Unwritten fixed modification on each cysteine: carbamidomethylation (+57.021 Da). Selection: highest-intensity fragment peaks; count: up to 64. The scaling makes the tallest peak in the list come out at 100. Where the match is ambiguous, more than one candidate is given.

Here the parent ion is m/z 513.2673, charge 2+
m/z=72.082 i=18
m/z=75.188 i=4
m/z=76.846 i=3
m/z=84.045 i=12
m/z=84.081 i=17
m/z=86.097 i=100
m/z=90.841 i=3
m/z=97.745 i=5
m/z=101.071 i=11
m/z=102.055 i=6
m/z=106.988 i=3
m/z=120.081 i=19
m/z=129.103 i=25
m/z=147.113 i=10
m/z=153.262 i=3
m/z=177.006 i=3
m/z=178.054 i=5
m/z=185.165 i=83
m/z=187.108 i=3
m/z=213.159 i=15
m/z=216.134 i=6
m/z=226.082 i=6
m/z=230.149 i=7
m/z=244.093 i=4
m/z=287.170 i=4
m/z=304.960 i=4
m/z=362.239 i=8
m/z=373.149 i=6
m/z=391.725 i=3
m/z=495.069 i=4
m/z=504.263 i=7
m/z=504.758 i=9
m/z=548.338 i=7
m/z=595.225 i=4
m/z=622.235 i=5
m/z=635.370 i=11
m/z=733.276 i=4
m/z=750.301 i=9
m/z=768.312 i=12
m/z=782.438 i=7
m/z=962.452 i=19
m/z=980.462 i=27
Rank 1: ENFSSVSKK - 99%
PTMs: none
Calculated mass: 1024.5189 Da
Precursor error: +1.1 ppm
Share of listed intensity explained: 33%
Bond coverage: 5 of 8
Species: Flavobacterium johnsoniae
Precursor neutral mass: 1024.520 Da
Marked peaks: 147.113 y1; 362.239 y3; 548.338 y5; 635.370 y6; 782.438 y7; 391.725 y7^2; 244.093 b2; 129.103 y1-H2O; 226.082 b2-H2O; 373.149 b3-H2O; 102.055 a1; 504.263 prec-H2O^2; 504.758 prec-NH3^2; 72.082 Imm-V; 84.045 Imm-E-H2O; 84.081 Imm-K-NH3; 120.081 Imm-F

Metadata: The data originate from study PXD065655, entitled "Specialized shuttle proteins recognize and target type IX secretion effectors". The sample is from Flavobacterium johnsoniae. Cells cross-linked with DSSO, lysed in DDM, anti-GFP agarose pull-down, short SDS-PAGE stacking, in-gel trypsin digest; nanoLC C18 50 cm, Q Exactive Plus, data-dependent top-10 HCD, label-free quantification. Recorded for this sample: strain: CJ1827 (streptomycin-resistant derivative of ATCC 17061); material: cell lysate; medium: Casitone Yeast Extract (CYE); extract: anti-GFP co-immunoprecipitation after DSSO cross-linking. For digestion, trypsin was used. These spectra were measured on Q Exactive Plus. Charge deconvolution was applied to those fragments whose charge was readable.